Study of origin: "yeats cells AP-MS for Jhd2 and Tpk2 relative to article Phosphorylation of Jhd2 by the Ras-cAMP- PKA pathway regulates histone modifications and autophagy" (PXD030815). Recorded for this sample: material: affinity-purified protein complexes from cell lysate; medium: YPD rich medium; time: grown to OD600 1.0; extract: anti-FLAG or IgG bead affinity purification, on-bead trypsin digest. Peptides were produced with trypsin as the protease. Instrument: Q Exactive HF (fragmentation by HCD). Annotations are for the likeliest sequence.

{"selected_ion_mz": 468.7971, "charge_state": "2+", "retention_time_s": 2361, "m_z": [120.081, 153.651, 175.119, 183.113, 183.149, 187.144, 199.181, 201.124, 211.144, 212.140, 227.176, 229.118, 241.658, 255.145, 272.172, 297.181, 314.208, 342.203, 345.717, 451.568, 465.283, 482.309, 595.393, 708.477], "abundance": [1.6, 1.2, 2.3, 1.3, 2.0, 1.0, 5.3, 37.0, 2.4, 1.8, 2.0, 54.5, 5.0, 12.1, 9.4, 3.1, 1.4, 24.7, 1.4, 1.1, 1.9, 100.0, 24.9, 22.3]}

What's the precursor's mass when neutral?
935.580 Da, calculated as (m/z − 1.00728) × 2.

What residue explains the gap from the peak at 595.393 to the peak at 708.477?
Gap of 113.084 observed, consistent with residue mass 113.084 for leucine or isoleucine (L/I).

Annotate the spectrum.
y1 +R at 175.119 | y2 +P at 272.172 | y4 +PI at 482.309 | y4^2 at 241.658 | y5 +I at 595.393 | y6 +L at 708.477 | b2 +DL at 229.118 | b3 +L at 342.203 | y2-NH3 at 255.145 | y4-NH3 at 465.283 | a2 at 201.124 | a3 at 314.208 | int IP-CO at 183.149 | int LL-CO at 199.181 | int IP at 211.144 | int LL at 227.176

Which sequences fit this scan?
DLLIPIPR
Certainty: near certain, 99%
Other candidates: none

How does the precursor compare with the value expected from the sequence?
Calculation gives m/z 468.7975, hence an error of -0.8 ppm.